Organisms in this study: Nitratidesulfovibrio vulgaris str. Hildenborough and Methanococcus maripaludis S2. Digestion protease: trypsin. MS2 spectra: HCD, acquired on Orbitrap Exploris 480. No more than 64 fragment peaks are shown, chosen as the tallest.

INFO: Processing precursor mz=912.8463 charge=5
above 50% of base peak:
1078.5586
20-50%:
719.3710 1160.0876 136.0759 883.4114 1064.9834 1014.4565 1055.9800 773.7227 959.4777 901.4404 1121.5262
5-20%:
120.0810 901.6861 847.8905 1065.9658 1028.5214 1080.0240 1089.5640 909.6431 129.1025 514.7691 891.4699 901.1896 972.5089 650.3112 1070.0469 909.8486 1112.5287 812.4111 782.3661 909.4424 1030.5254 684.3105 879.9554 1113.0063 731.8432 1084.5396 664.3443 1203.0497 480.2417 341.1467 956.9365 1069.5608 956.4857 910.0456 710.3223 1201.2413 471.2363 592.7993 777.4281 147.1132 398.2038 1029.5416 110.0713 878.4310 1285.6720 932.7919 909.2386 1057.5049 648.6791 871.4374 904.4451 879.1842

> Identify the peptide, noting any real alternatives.
RPEWDKFPGADYTMAFDTIYPDGKTMQIGTVHNLGQNFAK (98%)

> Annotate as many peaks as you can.
* 1078.5586 = y_20++
* 719.3710 = y_20+++
* 1160.0876 = y_21++
* 136.0759 = imm. Y
* 883.4114 = b_15++
* 1064.9834 = b_18++
* 1014.4565 = b_17++
* 1055.9800 = b_18-H2O++
* 773.7227 = y_21+++
* 959.4777 = b_7
* 1121.5262 = b_19++
* 120.0810 = imm. F
* 847.8905 = b_14++
* 1028.5214 = y_9
* 909.6431 = p-NH3^5 M+1
* 129.1025 = y_1-H2O
* 514.7691 = y_9++
* 891.4699 = y_8
* 972.5089 = y_18++
* 650.3112 = b_11++
* 1070.0469 = y_20-NH3++
* 909.8486 = p-NH3^5 M+2
* 1112.5287 = b_19-H2O++
* 812.4111 = b_6
* 782.3661 = b_13++
* 909.4424 = p-NH3^5
* 684.3105 = b_5
* 879.9554 = y_16++
* 1113.0063 = b_19-NH3++
* 731.8432 = b_12++
* 664.3443 = y_6
* 1203.0497 = b_20++
* 480.2417 = b_7++
* 341.1467 = PGAD internal
* 956.9365 = b_16++
* 1069.5608 = y_20-H2O++
* 910.0456 = p-NH3^5 M+3
* 710.3223 = b_18+++
* 1201.2413 = y_33+++
* 471.2363 = b_7-H2O++
* 592.7993 = b_10++
* 777.4281 = y_7
* 147.1132 = y_1
* 398.2038 = PDGK internal
* 110.0713 = imm. H
* 1285.6720 = y_12
* 909.2386 = p-H2O^5
* 648.6791 = y_18+++
* 871.4374 = y_16-NH3++

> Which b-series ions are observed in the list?
b5, b6, b7, b10, b11, b12, b13, b14, b15, b16, b17, b18, b19 and b20.

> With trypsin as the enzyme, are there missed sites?
2 left uncut: after K6 and K24.

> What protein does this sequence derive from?
Proline--tRNA ligase (proS, Q6LZD3, Methanococcus maripaludis), residues 190 to 229.